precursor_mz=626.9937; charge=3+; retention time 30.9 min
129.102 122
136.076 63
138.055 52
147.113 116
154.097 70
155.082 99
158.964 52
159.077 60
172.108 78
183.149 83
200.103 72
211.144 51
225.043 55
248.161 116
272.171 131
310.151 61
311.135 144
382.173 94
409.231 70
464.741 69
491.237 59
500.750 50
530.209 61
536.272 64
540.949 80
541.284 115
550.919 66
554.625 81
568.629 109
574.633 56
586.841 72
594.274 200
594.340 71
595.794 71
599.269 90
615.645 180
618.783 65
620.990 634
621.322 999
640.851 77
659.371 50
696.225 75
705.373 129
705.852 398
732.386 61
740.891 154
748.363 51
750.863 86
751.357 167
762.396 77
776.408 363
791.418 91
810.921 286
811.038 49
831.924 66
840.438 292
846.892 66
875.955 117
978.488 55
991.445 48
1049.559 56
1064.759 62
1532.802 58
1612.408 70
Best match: QAQAAERPVHEATELTK
Chance of being right: 99%
Mods: none; Mass error: -0.1 ppm; Cleavages seen: 10 of 16; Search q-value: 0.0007; Residues whose order the peaks leave open: R7-V9, E11-L15
Peaks accounted for:
  147.11 y1
  248.16 y2
  791.42 y7
  464.74 y8++
  640.85 y11++
  705.37 y12++
  740.89 y13++
  776.41 y14++
  840.44 y15++
  875.96 y16++
  200.10 b2
  129.10 y1-H2O
  831.92 y15-NH3++
  310.15 b3-H2O
  311.14 b3-NH3
  382.17 b4-NH3
  536.27 b10-NH3++
  750.86 b14-H2O++
  751.36 b14-NH3++
  172.11 a2
  620.99 prec-H2O+++
  621.32 prec-NH3+++

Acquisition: Enzymatic digestion was performed using trypsin. Measurements were performed with Q Exactive HF as the instrument.